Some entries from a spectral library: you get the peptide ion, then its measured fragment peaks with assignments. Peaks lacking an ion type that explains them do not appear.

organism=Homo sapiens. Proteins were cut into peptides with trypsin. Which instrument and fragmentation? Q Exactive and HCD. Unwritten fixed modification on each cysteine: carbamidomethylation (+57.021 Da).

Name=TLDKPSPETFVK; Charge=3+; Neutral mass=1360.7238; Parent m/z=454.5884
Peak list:
102.056/7.1 imm(E)
120.082/95.4 imm(F)
129.104/100.0 y1-H2O
130.088/12.8 y1-NH3
147.115/24.2 y1
157.100/5.3 internal-PS-CO
185.095/4.7 internal-PS
187.146/79.8 a2
197.132/5.5 y3++
209.096/8.6 internal-PE-H2O
215.141/11.4 b2
227.107/4.8 internal-PE
246.184/5.2 y2
360.704/6.6 y6++
452.750/9.2 y8++
458.267/4.6 b4
494.298/6.8 y4
516.792/7.0 y9++
565.303/5.2 y10-H2O++
574.303/7.3 y10++
623.348/4.4 y5
720.401/16.4 y6
721.396/5.0 b7-H2O
807.426/6.4 y7
886.468/6.4 y8-H2O
904.486/43.1 y8
$$$$
How sure: 0.99

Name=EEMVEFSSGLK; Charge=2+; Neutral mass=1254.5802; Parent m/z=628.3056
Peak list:
102.056/35.5 a1
104.054/91.6 imm(M)
120.082/86.6 imm(F)
129.104/100.0 y1-H2O
130.088/28.2 y1-NH3
147.115/70.3 y1
231.102/34.5 a2
241.085/23.4 b2-H2O
259.095/55.5 b2
372.124/36.4 b3-H2O
491.291/23.5 y5
638.357/45.7 y6
767.399/82.0 y7
866.467/37.6 y8
979.504/16.3 y9-H2O
997.513/26.0 y9
$$$$
How sure: 0.99

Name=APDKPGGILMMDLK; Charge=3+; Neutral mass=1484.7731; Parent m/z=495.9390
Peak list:
104.055/37.5 imm(M)
129.104/100.0 y1-H2O
130.088/19.7 y1-NH3
141.104/18.9 a2
147.115/44.3 y1
169.100/13.9 b2
228.138/15.5 internal-GGI
260.200/50.8 y2
341.189/10.5 internal-PDK
378.119/14.6 internal-MMD
472.258/18.8 y13+++
506.271/22.4 y4
537.798/11.1 y10++
601.852/13.0 y11++
637.315/40.4 y5
736.401/13.6 b8
750.387/28.6 y6
1074.566/21.2 y10
$$$$
How sure: 0.99

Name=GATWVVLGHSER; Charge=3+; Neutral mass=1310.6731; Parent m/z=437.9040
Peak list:
101.072/58.5 a2
110.073/65.0 imm(H)
129.068/41.1 b2
159.094/46.2 imm(W)
175.120/36.0 y1
230.119/19.3 b3
264.632/32.3 y4++
286.156/20.3 y2-H2O
293.145/18.6 y5++
349.686/52.0 y6++
391.198/31.1 y3
399.221/45.1 y7++
431.903/12.9 parent-H2O+++
448.756/43.6 y8++
495.762/16.9 b10-H2O++
528.253/22.2 y4
533.289/19.0 y9-NH3++
569.294/14.2 b11++
585.282/90.3 y5
698.370/100.0 y6
797.443/63.0 y7
$$$$
How sure: 0.99